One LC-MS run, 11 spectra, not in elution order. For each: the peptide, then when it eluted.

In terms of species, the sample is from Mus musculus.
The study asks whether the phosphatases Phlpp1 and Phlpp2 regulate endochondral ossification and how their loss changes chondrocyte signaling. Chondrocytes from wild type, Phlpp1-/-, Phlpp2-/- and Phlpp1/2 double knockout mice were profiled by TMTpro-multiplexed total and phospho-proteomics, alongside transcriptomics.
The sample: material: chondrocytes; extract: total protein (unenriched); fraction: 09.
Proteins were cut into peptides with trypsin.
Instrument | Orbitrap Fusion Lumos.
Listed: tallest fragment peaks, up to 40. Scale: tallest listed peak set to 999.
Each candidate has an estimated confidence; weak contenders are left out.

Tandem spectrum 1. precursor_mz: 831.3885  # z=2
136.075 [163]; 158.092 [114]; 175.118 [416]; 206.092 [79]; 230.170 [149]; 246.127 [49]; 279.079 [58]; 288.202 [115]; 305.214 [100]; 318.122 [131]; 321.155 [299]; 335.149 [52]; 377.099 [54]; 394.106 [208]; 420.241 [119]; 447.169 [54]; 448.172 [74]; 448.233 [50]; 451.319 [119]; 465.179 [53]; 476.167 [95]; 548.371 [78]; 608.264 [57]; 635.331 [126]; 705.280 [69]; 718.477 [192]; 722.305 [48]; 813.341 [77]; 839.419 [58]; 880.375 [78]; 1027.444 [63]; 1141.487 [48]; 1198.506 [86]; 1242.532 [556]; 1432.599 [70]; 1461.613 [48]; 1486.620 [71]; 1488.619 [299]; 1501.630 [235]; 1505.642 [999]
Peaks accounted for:
175.12,y1 +R
335.15,y2 +C[+57.0215]
448.23,y3 +I
608.26,y4 +C[+57.0215]
722.31,y5 +N
880.38,y7 +GT
1027.44,y8 +F
1141.49,y9 +N
1242.53,y10 +T
420.24,b1 +[+304.2071]-D
635.33,b3 +TN
839.42,b5 +FG
158.09,y1-NH3
318.12,y2-NH3
705.28,y5-NH3
305.21,whole tag
Best match: [+304.2071]-DTNFGTNC[+57.0215]IC[+57.0215]R (prob. 0.99)
RT: 55.7 min

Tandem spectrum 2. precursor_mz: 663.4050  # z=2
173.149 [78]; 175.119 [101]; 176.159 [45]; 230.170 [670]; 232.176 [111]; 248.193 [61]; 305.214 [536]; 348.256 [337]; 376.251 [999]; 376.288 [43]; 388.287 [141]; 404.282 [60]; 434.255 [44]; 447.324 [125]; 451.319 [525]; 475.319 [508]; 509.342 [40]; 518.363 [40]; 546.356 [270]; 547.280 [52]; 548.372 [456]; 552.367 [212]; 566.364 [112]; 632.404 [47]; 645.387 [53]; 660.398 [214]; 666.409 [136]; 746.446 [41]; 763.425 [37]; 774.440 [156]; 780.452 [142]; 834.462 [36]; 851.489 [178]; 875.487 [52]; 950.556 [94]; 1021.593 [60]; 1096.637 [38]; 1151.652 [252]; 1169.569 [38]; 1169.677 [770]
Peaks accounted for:
451.32,y1 +K[+304.2071]
552.37,y2 +T
666.41,y3 +N
780.45,y4 +N
851.49,y5 +A
950.56,y6 +V
376.25,b1 +[+304.2071]-A
475.32,b2 +V
546.36,b3 +A
660.40,b4 +N
774.44,b5 +N
875.49,b6 +T
763.43,y4-NH3
834.46,y5-NH3
348.26,a1
447.32,a2
518.36,a3
632.40,a4
746.45,a5
305.21,whole tag
Best match: [+304.2071]-AVANNTK[+304.2071] (prob. 0.99)
RT: 37.5 min

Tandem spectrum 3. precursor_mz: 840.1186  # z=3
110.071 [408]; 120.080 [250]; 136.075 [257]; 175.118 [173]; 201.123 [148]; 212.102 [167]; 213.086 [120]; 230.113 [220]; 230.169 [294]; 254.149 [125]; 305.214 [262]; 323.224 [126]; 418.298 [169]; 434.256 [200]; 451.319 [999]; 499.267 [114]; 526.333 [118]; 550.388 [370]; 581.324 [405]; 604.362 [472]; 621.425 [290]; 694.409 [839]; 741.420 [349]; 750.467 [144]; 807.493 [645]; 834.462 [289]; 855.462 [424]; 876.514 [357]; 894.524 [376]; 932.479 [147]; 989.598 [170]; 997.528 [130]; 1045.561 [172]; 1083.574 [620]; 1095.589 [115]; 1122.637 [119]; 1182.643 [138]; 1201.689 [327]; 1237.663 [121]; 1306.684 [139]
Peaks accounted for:
451.32,y1 +K[+304.2071]
550.39,y2 +V
621.43,y3 +A
750.47,y4 +E
1095.59,y7 +DET
434.26,b1 +[+304.2071]-E
581.32,b2 +F
694.41,b3 +L
807.49,b4 +L
894.52,b5 +S
1122.64,b7 +LD
1237.66,b8 +D
876.51,b5-H2O
989.60,b6-H2O
1306.68,b9-H2O
201.12,internal LS
120.08,imm(F)
305.21,whole tag
Best match: [+304.2071]-EFLLSLDDSVDETEAVK[+304.2071] (prob. 0.99)
RT: 113.4 min

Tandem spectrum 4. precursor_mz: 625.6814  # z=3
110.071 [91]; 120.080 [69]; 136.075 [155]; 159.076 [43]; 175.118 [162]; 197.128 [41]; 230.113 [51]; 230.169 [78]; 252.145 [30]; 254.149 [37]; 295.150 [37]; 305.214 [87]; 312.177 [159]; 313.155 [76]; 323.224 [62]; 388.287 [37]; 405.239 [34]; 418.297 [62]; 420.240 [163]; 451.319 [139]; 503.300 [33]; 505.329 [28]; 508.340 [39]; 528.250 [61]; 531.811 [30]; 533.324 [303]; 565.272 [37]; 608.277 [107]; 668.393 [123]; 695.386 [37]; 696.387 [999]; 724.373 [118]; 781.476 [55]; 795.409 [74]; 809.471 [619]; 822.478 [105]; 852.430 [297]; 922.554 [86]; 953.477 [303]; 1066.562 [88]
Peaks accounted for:
175.12,y1 +R
312.18,y2 +H
528.25,y4 +SE
313.16,y5^2 +P
724.37,y6 +V
795.41,y7 +A
852.43,y8 +G
953.48,y9 +T
1066.56,y10 +L
420.24,b1 +[+304.2071]-D
533.32,b2 +L
696.39,b3 +Y
809.47,b4 +I
922.55,b5 +L
295.15,y2-NH3
608.28,y5-NH3
505.33,a2
668.39,a3
781.48,a4
159.08,internal TG
197.13,internal VP
230.11,internal TGA
110.07,imm(H)
136.08,imm(Y)
305.21,whole tag
Best match: [+304.2071]-DLYILTGAVPSEHR (prob. 0.99)
RT: 91.2 min

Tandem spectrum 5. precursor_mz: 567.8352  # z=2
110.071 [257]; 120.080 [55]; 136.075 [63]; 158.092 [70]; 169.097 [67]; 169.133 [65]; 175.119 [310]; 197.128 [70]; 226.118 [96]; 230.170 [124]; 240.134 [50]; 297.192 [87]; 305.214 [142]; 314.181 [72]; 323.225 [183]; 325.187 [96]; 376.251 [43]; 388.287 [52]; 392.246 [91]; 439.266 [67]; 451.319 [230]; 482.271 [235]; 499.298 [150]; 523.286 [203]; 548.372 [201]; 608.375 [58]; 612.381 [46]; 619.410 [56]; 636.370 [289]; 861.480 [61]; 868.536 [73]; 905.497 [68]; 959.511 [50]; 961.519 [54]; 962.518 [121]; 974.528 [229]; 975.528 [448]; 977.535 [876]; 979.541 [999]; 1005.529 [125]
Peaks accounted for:
175.12,y1 +R
499.30,y5
612.38,y6 +I
392.25,b1 +[+304.2071]-S
523.29,b2 +M
636.37,b3 +I
861.48,b6 +PAG
158.09,y1-NH3
314.18,y3-NH3
482.27,y5-NH3
608.38,a3
226.12,internal PAG
325.19,internal PAGV
305.21,whole tag
Best match: [+304.2071]-SMIPAGVR (prob. 0.99)
RT: 62.8 min

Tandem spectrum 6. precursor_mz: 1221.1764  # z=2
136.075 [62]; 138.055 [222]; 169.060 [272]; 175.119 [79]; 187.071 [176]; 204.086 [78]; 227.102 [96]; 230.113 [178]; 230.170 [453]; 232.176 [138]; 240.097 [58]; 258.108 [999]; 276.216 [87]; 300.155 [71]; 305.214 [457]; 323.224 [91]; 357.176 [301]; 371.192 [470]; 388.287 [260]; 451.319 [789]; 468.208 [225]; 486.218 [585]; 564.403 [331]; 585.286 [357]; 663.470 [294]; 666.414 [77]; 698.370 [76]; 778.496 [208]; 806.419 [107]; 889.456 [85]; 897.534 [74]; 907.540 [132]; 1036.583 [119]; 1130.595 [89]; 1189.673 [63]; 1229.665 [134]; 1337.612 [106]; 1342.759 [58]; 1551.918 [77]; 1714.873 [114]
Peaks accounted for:
451.32,y1 +K[+304.2071]
564.40,y2 +L
663.47,y3 +V
778.50,y4 +D
907.54,y5 +E
1036.58,y6 +E
187.07,b2 +[+42.0106]-SG
258.11,b3 +A
371.19,b4 +L
486.22,b5 +D
585.29,b6 +V
698.37,b7 +L
1551.92,y8-CH4SO
169.06,b2-H2O
240.10,b3-H2O
468.21,b5-H2O
1714.87,b13-CH4SO
230.11,a3
300.16,internal ALD
357.18,internal GALD
806.42,internal K[+304.2071]EED
305.21,whole tag
Best match: [+42.0106]-SGALDVLQM[+15.9949]K[+304.2071]EEDVLK[+304.2071] (prob. 0.99)
RT: 113.2 min

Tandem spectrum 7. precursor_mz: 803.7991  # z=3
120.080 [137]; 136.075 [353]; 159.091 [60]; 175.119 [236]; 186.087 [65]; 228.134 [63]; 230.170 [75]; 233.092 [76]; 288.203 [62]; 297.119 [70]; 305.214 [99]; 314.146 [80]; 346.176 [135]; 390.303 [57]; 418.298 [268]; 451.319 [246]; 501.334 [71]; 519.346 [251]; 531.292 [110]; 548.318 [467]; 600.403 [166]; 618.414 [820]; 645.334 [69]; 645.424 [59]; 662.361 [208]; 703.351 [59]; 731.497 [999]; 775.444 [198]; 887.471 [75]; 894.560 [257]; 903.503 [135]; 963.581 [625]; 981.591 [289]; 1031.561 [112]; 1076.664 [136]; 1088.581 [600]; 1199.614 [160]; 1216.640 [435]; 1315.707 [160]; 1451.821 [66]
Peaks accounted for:
175.12,y1 +R
288.20,y2 +L
548.32,y4 +PY
662.36,y5 +N
775.44,y6 +L
903.50,y7 +Q
1031.56,y8 +Q
1088.58,y9 +G
1216.64,y10 +Q
1315.71,y11 +V
418.30,b1 +[+304.2071]-I
519.35,b2 +T
618.41,b3 +V
731.50,b4 +L
894.56,b5 +Y
981.59,b6 +S
531.29,y4-NH3
645.33,y5-NH3
1199.61,y10-NH3
501.33,b2-H2O
600.40,b3-H2O
963.58,b6-H2O
1076.66,b7-H2O
390.30,a1
186.09,internal QG
228.13,internal VQ
314.15,internal QGQ
136.08,imm(Y)
305.21,whole tag
Best match: [+304.2071]-ITVLYSLVQGQQLNPYLR (prob. 0.99)
RT: 125.4 min

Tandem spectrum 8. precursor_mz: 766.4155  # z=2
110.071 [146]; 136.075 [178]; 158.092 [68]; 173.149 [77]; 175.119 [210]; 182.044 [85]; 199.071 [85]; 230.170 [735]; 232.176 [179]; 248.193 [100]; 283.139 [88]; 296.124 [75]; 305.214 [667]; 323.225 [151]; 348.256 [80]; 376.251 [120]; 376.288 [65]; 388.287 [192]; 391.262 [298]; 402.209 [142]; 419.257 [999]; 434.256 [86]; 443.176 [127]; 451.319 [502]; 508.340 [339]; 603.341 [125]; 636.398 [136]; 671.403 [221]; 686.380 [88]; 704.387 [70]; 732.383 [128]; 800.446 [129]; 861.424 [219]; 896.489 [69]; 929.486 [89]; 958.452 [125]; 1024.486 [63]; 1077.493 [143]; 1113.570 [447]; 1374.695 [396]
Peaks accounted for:
451.32,y1 +K[+304.2071]
508.34,y2 +G
671.40,y3 +Y
800.45,y4 +E
929.49,y5 +E
1113.57,y7 +PS
419.26,b1 +[+304.2071]-N
603.34,b3 +PS
732.38,b4 +E
861.42,b5 +E
1024.49,b6 +Y
391.26,a1
704.39,a4
443.18,internal PSEE
136.08,imm(Y)
305.21,whole tag
Best match: [+304.2071]-NPSEEYGK[+304.2071] (prob. 0.99)
RT: 47.0 min

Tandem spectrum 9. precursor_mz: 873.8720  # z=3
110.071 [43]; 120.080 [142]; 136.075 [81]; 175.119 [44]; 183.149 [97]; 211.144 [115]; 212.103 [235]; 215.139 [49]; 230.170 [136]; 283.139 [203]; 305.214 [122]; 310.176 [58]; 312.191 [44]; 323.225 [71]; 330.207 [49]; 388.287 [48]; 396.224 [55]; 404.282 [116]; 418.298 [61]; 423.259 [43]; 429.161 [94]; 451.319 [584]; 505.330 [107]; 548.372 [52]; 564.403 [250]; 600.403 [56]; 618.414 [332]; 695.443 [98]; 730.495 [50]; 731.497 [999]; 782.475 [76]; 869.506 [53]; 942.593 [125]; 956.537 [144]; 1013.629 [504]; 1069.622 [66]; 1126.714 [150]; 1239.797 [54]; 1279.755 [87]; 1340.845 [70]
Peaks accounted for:
451.32,y1 +K[+304.2071]
564.40,y2 +I
695.44,y3 +M
782.48,y4 +S
869.51,y5 +S
956.54,y6 +S
1069.62,y7 +I
1279.76,y9 +PL
404.28,b1 +[+304.2071]-V
505.33,b2 +T
618.41,b3 +I
731.50,b4 +L
942.59,b6 +PN
1013.63,b7 +A
1126.71,b8 +L
1239.80,b9 +I
1340.85,b10 +T
600.40,b3-H2O
183.15,internal LP-CO
211.14,internal LP
212.10,internal PN
215.14,internal TI
283.14,internal PNA
312.19,internal ITP
396.22,internal LPNA
305.21,whole tag
Best match: [+304.2071]-VTILPNALITPLISSSMIK[+304.2071] (prob. 0.99)
RT: 131.0 min

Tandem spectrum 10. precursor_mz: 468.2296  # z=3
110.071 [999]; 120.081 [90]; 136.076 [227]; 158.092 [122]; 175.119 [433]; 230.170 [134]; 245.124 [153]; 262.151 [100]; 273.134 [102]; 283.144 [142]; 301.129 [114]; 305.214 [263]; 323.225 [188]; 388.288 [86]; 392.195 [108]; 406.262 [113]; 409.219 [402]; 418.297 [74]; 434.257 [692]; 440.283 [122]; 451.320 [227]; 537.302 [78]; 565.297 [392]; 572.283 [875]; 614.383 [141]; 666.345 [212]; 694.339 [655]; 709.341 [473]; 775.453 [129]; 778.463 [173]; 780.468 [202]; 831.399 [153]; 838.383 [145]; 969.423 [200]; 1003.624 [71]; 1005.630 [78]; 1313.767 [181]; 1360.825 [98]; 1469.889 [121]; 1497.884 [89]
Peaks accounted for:
175.12,y1 +R
262.15,y2 +S
409.22,y3 +F
572.28,y4 +Y
709.34,y5 +H
838.38,y6 +E
969.42,y7 +M
434.26,b1 +[+304.2071]-E
565.30,b2 +M
694.34,b3 +E
831.40,b4 +H
158.09,y1-NH3
245.12,y2-NH3
392.20,y3-NH3
406.26,a1
537.30,a2
666.35,a3
273.13,internal HY-CO
301.13,internal HY
110.07,imm(H)
120.08,imm(F)
136.08,imm(Y)
305.21,whole tag
Best match: [+304.2071]-EMEHYFSR (prob. 0.99)
RT: 55.9 min

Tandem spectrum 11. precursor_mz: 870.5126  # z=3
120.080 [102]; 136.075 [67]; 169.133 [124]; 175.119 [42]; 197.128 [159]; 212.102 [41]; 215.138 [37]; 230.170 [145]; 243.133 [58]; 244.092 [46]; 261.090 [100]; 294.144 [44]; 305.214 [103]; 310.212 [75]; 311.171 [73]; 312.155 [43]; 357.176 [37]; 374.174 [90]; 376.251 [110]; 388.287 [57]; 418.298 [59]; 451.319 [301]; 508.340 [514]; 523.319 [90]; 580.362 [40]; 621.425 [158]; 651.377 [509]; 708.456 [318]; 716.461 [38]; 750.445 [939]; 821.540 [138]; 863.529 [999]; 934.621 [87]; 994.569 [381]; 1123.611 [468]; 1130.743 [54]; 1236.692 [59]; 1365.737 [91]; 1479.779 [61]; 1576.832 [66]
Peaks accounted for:
451.32,y1 +K[+304.2071]
508.34,y2 +G
621.43,y3 +L
708.46,y4 +S
821.54,y5 +I
934.62,y6 +L
1130.74,y8 +PV
376.25,b1 +[+304.2071]-A
523.32,b2 +F
651.38,b3 +Q
750.45,b4 +V
863.53,b5 +L
994.57,b6 +M
1123.61,b7 +E
1236.69,b8 +L
1365.74,b9 +E
1479.78,b10 +N
1576.83,b11 +P
169.13,internal PV-CO
197.13,internal PV
212.10,internal NP
215.14,internal EL-CO
243.13,internal EL
244.09,internal EN
261.09,internal ME
310.21,internal PVL
311.17,internal NPV
357.18,internal LEN
374.17,internal LME
120.08,imm(F)
305.21,whole tag
Best match: [+304.2071]-AFQVLMELENPVLISLGK[+304.2071] (prob. 0.99)
RT: 133.0 min